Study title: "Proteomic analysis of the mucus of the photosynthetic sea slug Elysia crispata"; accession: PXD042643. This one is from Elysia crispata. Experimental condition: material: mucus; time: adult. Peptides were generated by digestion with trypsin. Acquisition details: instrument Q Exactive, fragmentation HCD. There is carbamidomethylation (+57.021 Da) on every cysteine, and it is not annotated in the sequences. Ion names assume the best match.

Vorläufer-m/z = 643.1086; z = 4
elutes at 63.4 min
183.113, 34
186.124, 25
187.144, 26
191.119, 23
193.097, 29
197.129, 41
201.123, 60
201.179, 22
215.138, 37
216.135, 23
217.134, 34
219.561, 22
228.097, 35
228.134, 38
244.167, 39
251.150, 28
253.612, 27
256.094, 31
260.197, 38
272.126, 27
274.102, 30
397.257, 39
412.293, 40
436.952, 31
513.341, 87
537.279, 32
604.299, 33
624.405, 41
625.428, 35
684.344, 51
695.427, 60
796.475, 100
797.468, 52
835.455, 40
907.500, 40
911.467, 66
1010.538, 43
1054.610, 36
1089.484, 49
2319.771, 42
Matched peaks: 260.197 [y2], 397.257 [y3], 695.427 [y6], 796.475 [y7], 412.293 [b4], 513.341 [b5], 907.500 [y8-17]
Leading candidate: KLGITPFQEFKQDLQTGIQHIK
Est. probability: 90%
Elemental formula: C118H189N31O33
Cleavages seen: 6 of 21
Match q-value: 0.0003
Source protein: Tumor protein D54 (RRG08_002493, A0AAE1DVA8)
Protein positions: 86-107
Taxon: Elysia crispata
Precursor neutral mass: 2568.405 Da